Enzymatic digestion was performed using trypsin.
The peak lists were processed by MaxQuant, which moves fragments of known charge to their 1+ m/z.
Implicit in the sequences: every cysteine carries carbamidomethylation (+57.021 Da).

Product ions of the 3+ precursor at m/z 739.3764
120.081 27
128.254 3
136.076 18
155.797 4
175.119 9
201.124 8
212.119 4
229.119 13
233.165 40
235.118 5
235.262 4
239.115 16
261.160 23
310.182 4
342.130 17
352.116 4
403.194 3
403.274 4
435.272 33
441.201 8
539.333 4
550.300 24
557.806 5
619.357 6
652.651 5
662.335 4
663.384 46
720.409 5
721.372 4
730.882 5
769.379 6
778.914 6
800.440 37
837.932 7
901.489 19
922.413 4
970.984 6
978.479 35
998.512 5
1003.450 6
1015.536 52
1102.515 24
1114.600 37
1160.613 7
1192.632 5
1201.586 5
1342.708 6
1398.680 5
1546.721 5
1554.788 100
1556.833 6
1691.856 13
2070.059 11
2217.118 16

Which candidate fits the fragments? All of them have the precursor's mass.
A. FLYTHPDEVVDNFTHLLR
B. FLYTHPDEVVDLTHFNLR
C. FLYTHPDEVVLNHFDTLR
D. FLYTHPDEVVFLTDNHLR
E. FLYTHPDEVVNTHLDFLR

The answer is E, FLYTHPDEVVNTHLDFLR. Matched b and y ions stand at 13 for A, 13 for B, 13 for C, 13 for D and 18 for E.

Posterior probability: 99%
Ion assignments: 175.12 (y1), 435.27 (y3), 550.30 (y4), 663.38 (y5), 800.44 (y6), 901.49 (y7), 1015.54 (y8), 1114.60 (y9), 557.81 (y9++), 1342.71 (y11), 1554.79 (y13), 1691.86 (y14), 978.48 (y16++), 261.16 (b2), 662.34 (b5), 1003.45 (b8), 1102.52 (b9), 1201.59 (b10), 998.51 (y8-NH3), 769.38 (y13-NH3++), 1398.68 (b12-H2O), 233.17 (a2), 201.12 (internal EV-CO), 229.12 (internal EV), 235.12 (internal HP), 239.12 (internal TH), 342.13 (internal PDE), 441.20 (internal PDEV), 120.08 (imm(F)), 136.08 (imm(Y))